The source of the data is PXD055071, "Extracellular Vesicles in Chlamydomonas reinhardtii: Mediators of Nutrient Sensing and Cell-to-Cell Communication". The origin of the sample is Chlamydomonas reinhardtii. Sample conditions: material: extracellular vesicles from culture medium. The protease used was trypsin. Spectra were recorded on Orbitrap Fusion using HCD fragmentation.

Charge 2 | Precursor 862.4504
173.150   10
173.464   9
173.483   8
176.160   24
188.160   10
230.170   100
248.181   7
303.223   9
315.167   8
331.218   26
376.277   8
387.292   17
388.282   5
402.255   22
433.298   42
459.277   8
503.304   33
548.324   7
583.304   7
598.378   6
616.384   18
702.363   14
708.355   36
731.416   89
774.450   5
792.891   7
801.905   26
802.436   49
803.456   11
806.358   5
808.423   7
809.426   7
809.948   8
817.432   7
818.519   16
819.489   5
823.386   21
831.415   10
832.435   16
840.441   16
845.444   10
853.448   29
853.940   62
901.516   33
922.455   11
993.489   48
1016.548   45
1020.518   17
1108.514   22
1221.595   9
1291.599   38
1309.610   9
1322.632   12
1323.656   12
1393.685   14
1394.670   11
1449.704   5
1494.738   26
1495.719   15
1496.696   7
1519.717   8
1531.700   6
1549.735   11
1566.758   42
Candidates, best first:
* [TMT6plex]-TATLDAVDC[Carbamidomethyl]D[Carbamidomethyl]K[TMT6plex] (highly likely, 90%)
Mods: a TMT 6/10/11-plex tag on the N-terminus, carbamidomethylation on C9, carbamidomethylation on D10 and a TMT 6/10/11-plex tag on K11
Chemical formula: C66[13C]8H124N16[15N]2O26S
Intensity explained: 53%
Bond coverage: 10 of 10
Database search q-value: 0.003
Measured neutral mass: 1722.886 Da
Order not shown by the fragments: none
Annotation: y(1) (376.277); y(2) (548.324); y(3) (708.355); y(4) (823.386); y(5) (922.455); y(6) (993.489); y(7) (1108.514); y(8) (1221.595); y(9) (1322.632); y(10) (1393.685); b(1) (331.218); b(2) (402.255); b(3) (503.304); b(4) (616.384); b(5) (731.416); b(7) (901.516); b(8) (1016.548); y(4)-NH3 (806.358); b(4)-H2O (598.378); a(1) (303.223); precursor-H2O 2+ (853.448); precursor-NH3 2+ (853.940); intact tag (230.170)